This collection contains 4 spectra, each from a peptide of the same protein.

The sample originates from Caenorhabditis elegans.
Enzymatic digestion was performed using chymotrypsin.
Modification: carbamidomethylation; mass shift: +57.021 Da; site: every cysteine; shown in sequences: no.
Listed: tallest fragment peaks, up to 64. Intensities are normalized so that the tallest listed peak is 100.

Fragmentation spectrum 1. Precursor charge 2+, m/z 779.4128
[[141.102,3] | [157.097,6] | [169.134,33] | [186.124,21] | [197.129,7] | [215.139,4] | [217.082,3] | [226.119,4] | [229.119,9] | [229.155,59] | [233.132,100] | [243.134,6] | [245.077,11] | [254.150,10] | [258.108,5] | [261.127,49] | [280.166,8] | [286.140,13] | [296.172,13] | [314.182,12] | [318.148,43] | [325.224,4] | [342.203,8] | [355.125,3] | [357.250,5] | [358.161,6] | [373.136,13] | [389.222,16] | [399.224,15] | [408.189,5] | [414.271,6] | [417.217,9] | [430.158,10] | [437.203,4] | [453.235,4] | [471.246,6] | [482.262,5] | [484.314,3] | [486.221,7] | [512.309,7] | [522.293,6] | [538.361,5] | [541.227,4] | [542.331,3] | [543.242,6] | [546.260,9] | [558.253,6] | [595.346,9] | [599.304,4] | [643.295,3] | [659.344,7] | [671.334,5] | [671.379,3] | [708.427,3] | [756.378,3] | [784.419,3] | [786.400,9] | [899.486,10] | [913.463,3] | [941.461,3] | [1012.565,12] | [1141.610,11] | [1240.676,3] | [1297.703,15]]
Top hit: M(+15.99)IGVELIDEQGKPL [very strong, 99%]
Fragment assignments: int. GV = 157.097; int. GK = 186.124; b2-CH4SO = 197.129; int. EL-CO = 215.139; int. DE-CO = 217.082; int. VE = 229.119; y2 = 229.155; a2 = 233.132; int. EL = 243.134; int. DE = 245.077; b3-CH4SO = 254.150; int. EQ = 258.108; b2 = 261.127; int. GVE = 286.140; int. QGK = 314.182; b3 = 318.148; int. VEL = 342.203; int. DEQ-H2O = 355.125; y3 = 357.250; int. IDE = 358.161; int. DEQ = 373.136; a4 = 389.222; int. IGVE = 399.224; y4 = 414.271; b4 = 417.217; int. DEQG = 430.158; int. ELID = 471.246; b5-CH4SO = 482.262; int. IDEQ = 486.221; y5 = 542.331; b5 = 546.260; b6-CH4SO = 595.346; b6 = 659.344; y6 = 671.379; b7-CH4SO = 708.427; y7 = 786.400; y8 = 899.486; y9 = 1012.565; y10 = 1141.610; y11 = 1240.676; y12 = 1297.703

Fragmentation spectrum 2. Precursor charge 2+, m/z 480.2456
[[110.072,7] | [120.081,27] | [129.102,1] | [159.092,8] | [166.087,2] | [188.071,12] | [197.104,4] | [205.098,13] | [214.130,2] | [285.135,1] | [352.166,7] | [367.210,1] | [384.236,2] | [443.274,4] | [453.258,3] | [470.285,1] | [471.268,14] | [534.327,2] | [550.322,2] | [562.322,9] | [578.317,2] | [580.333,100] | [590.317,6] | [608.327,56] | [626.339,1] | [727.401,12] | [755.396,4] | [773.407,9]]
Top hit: GRLGSHFW [very strong, 99%]
Fragment assignments: Imm-H = 110.072; Imm-F = 120.081; Imm-W = 159.092; b2-NH3 = 197.104; y1 = 205.098; b2 = 214.130; int. HF = 285.135; y2 = 352.166; b4-NH3 = 367.210; b4 = 384.236; a5 = 443.274; b5-H2O = 453.258; b5 = 471.268; a6 = 580.333; b6-H2O = 590.317; b6 = 608.327; a7 = 727.401; b7 = 755.396

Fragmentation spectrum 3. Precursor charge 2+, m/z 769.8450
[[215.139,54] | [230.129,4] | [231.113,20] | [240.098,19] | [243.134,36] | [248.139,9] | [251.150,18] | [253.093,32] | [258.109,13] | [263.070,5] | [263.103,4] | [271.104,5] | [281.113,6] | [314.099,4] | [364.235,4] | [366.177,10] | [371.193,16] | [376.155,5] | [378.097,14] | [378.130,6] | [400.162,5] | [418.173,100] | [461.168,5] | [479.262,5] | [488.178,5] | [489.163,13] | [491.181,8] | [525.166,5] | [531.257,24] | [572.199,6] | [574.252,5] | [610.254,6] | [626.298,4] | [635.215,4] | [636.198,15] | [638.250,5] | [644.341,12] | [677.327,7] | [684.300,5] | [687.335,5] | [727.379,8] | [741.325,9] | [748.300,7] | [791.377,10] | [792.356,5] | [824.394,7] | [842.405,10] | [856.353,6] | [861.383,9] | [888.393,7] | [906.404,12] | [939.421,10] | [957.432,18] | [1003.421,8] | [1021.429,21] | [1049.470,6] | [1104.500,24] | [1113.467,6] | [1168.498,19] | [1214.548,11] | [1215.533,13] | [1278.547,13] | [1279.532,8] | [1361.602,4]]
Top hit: IEQFDDM(+15.99)LLHDF [very strong, 99%]
Fragment assignments: a2 = 215.139; int. EQ-H2O = 240.098; b2 = 243.134; int. LH = 251.150; int. HD = 253.093; int. EQ = 258.109; int. DM(+15.99) = 263.070; y2-H2O = 263.103; y2 = 281.113; int. LLH = 364.235; int. LHD = 366.177; b3 = 371.193; int. DM(+15.99)L = 376.155; int. DDM(+15.99) = 378.097; int. FDD = 378.130; y3-H2O = 400.162; y3 = 418.173; int. LLHD = 479.262; int. DDM(+15.99)L = 491.181; int. FDDM(+15.99) = 525.166; y4 = 531.257; y5 = 644.341; y6-CH4SO = 727.379; y6 = 791.377; y7-CH4SO = 842.405; y7-H2O = 888.393; y7 = 906.404; y8-CH4SO = 957.432; y8-H2O = 1003.421; y8 = 1021.429; b9-NH3 = 1104.500; y9 = 1168.498; y10-H2O = 1278.547; y10-NH3 = 1279.532; y11-CH4SO = 1361.602

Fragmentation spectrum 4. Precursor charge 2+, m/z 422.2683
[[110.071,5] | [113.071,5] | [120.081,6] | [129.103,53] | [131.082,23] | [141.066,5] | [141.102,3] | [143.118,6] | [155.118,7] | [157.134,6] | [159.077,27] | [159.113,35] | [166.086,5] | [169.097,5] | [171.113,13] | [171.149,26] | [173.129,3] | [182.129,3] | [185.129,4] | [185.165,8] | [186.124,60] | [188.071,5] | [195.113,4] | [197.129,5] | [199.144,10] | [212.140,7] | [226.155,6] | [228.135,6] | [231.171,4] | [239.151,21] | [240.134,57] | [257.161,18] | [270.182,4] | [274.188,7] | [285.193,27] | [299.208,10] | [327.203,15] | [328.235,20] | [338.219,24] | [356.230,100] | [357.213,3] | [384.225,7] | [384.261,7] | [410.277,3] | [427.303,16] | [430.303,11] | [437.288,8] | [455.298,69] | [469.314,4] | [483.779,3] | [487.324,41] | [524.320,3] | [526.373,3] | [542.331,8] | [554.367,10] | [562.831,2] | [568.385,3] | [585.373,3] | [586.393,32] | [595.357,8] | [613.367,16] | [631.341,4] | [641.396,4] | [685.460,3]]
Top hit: ASVVGKAVL [very strong, 99%]
Fragment assignments: a2 = 131.082; b2-H2O = 141.066; b2 = 159.077; y2 = 231.171; b3-H2O = 240.134; int. GKA = 257.161; int. VGK = 285.193; int. KAV = 299.208; int. VGKA = 356.230; b4 = 357.213; int. VVGK = 384.261; y4 = 430.303; y5 = 487.324; b6-H2O = 524.320; b6 = 542.331; a7 = 585.373; y6 = 586.393; b7-H2O = 595.357; b7 = 613.367; y7 = 685.460

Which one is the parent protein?
Alanine--glyoxylate aminotransferase 2, mitochondrial (CELE_T09B4.8, O02158).

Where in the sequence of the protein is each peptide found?
IEQFDDMLLHDF (204-215), GRLGSHFW (267-274), ASVVGKAVL (326-334), MIGVELIDEQGKPL (374-387).

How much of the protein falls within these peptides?
Residue count: 43 covered of 444 total (10%).